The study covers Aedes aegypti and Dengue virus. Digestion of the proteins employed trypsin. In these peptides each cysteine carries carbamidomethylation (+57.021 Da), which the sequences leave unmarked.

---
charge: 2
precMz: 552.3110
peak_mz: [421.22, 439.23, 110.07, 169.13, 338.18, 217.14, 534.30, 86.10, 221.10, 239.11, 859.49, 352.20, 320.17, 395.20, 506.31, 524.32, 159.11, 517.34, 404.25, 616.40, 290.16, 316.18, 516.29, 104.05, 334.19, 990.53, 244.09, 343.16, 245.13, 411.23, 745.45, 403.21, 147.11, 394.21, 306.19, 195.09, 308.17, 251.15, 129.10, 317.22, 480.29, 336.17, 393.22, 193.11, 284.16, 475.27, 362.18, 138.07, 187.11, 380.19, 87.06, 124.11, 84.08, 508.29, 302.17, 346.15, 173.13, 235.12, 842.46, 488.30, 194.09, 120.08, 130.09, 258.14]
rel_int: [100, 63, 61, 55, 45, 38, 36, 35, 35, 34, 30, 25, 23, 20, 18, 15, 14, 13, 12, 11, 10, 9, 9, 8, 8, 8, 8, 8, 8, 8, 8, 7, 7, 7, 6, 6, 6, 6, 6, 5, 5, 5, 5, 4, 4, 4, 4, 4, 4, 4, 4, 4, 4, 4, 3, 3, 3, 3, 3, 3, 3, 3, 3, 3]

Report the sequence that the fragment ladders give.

The precursor appears at m/z 552.3110 with charge 2+; its neutral mass is 1102.607 Da.

y series, C-terminal residue first, counted from water plus a proton (19.018):
y1 147.11: +128.09 = K
y3 317.22: +170.11 = perhaps A + V, or G + L/I (order unknown)
y4 404.25: +87.03 = S
y5 517.34: +113.09 = L/I
y6 616.40: +99.06 = V
y7 745.45: +129.05 = E
y8 859.49: +114.04 = N
y9 990.53: +131.04 = M
Subtracting the last y ion from MH+: 113.08 = L/I

What the steps support is LMNEVLS[170.11 Da]K; they leave the rest open. L = Leu or Ile.

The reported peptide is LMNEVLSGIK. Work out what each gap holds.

- GI: calculated 170.106, observed 170.11
The whole peptide comes to 1102.606 Da, against 1102.607 measured.

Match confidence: 99%
Matched peaks:
84.08  imm(K-NH3)
86.10  imm(L/I)
87.06  imm(N)
104.05  imm(M)
129.10  y1-H2O
130.09  y1-NH3
147.11  y1
217.14  a2
245.13  b2
258.14  internal-LSG
317.22  y3
343.16  internal-NEV
404.25  y4
517.34  y5
616.40  y6
745.45  y7
842.46  y8-NH3
859.49  y8
990.53  y9